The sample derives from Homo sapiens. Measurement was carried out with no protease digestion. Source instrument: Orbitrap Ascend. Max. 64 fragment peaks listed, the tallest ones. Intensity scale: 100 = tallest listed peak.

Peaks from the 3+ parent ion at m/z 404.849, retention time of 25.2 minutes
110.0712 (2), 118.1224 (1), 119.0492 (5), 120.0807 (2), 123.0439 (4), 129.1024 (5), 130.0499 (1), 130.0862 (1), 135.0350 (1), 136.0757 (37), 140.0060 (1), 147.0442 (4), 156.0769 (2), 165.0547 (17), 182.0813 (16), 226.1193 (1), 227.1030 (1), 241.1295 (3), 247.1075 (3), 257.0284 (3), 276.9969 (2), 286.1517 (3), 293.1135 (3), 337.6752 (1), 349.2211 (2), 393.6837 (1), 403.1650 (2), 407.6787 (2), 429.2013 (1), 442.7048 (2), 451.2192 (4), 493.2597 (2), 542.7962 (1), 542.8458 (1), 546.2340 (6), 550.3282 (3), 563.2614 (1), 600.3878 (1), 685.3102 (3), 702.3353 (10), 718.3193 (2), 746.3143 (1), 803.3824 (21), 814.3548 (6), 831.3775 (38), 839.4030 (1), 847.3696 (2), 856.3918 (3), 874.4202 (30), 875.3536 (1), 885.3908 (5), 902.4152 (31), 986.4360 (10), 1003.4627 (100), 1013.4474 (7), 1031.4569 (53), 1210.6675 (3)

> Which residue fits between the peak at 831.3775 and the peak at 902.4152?
gap=71.0377; residue=alanine (A); residue mass=71.0371

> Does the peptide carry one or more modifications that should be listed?
Nope.

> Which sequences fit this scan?
REMEREAEY
ID confidence: 99%
Alternatives: -

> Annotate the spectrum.
136.0757 = immonium Y; 182.0813 = y1; 286.1517 = b2; 293.1135 = y2-H2O; 407.6787 = b6-NH3++; 442.7048 = b7-H2O++; 546.2340 = b4; 685.3102 = b5-NH3; 702.3353 = b5; 803.3824 = a6; 814.3548 = b6-NH3; 831.3775 = b6; 874.4202 = a7; 885.3908 = b7-NH3; 902.4152 = b7; 1003.4627 = a8; 1013.4474 = b8-H2O; 1031.4569 = b8

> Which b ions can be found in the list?
b2, b4, b5, b6, b7 and b8.